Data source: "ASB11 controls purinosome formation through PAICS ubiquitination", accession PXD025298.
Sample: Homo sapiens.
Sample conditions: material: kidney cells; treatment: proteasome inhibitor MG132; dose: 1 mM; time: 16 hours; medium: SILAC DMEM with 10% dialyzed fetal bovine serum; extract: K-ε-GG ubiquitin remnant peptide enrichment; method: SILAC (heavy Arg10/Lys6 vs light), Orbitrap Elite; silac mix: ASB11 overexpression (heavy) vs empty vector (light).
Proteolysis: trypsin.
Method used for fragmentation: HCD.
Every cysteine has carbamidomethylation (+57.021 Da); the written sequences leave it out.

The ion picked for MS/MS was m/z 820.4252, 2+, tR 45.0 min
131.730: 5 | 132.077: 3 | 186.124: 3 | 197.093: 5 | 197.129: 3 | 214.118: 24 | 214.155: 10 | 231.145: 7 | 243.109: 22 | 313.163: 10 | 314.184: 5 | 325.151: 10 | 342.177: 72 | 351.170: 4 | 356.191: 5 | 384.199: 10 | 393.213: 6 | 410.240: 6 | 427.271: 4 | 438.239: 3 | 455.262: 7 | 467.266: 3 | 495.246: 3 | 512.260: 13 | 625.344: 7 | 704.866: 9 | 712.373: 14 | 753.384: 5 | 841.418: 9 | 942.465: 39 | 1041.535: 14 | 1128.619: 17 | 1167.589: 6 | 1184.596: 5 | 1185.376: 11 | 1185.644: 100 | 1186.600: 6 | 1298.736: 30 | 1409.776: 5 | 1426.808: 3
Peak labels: y2 313.16, y3 384.20, y4 512.26, y5 625.34, y6 712.37, y7 841.42, y8 942.47, y9 1041.54, b2 214.12, b3 342.18, b4 455.26, y13-H2O++ 704.87, b2-NH3 197.09, b3-NH3 325.15, b4-NH3 438.24, a2 186.12, a3 314.18, a4 427.27, NQ internal 243.11, NQI internal 356.19
First choice: VNQIGSVTESLQACK[Label:13C(6)]
Confidence: fair
Alternative assignments: VNQIGSVTESIQACK[Label:13C(6)] (speculative)
The I/L forms fit the peaks equally well.
Neutral mass: 1638.836 Da